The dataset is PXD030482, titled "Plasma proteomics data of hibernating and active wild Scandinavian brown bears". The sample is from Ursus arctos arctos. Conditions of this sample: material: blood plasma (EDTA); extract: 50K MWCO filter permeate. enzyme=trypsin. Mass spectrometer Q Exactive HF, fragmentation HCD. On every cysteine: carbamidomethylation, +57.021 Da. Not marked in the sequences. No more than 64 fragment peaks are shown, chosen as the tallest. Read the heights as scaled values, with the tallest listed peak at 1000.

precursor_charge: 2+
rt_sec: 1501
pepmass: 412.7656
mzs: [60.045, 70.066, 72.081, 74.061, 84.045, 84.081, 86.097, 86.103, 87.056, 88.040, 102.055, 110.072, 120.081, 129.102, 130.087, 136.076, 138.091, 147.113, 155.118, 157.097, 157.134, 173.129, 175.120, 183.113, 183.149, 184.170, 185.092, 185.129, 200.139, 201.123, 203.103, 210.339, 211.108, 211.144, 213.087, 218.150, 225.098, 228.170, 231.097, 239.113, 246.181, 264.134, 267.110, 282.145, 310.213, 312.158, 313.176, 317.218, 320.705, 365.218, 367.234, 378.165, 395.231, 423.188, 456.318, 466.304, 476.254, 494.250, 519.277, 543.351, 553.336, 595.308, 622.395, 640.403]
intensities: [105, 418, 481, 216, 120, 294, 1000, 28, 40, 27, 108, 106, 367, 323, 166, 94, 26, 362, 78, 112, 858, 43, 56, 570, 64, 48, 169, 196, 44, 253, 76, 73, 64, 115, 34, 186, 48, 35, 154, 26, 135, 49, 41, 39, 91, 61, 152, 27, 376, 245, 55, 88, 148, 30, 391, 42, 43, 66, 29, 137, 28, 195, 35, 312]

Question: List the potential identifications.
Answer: {"ALPSPIVK": "98%"}

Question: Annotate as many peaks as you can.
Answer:
147.113 y(1)
246.181 y(2)
456.318 y(4)
543.351 y(5)
640.403 y(6)
320.705 y(6)++
185.129 b(2)
129.102 y(1)-H2O
130.087 y(1)-NH3
228.170 y(2)-H2O
622.395 y(6)-H2O
157.134 a(2)
157.097 internal-PS-CO
183.149 internal-LP-CO
185.092 internal-PS
211.144 internal-LP
264.134 internal-PSP-H2O
282.145 internal-PSP
310.213 internal-PIV
395.231 internal-LPSP
60.045 Imm-S
70.066 Imm-P
72.081 Imm-V
84.081 Imm-K-NH3
86.097 Imm-L/I

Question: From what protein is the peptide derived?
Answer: Ig-like domain-containing protein (A0A452UW45, Ursus maritimus), residues 199 to 206; number of other genes with the same peptide: 5.

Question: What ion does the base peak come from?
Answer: At m/z 86.097 the ion is Imm-L/I, which denotes the immonium ion of leucine or isoleucine.

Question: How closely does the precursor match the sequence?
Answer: From the calculated m/z, 412.7656, an error of -0.1 ppm follows.

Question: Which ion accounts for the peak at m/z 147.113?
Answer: The signal at m/z 147.113 corresponds to y(1), namely the last residue (K), charge 1+.